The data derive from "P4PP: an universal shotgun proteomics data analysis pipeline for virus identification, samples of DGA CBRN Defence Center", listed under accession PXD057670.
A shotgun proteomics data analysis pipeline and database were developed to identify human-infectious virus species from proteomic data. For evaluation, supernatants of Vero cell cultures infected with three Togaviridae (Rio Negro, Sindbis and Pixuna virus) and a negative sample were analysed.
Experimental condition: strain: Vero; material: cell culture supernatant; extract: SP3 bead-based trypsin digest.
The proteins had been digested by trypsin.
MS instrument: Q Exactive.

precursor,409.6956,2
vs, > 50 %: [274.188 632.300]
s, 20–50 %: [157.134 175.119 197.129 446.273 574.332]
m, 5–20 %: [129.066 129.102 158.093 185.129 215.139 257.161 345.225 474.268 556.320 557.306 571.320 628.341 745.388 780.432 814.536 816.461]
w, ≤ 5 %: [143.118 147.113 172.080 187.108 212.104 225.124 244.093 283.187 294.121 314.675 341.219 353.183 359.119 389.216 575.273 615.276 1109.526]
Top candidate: CSGPGLER
Probability: 0.90
Chemical formula: C32H55N11O12S
Theoretical neutral mass: 817.3752 Da
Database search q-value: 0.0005
Residues whose order the peaks leave open: C1-S2, G5-E7
Peak identities:
m/z 175.119: y1
m/z 474.268: y4
m/z 571.320: y5
m/z 628.341: y6
m/z 314.675: y6^2
m/z 158.093: y1-17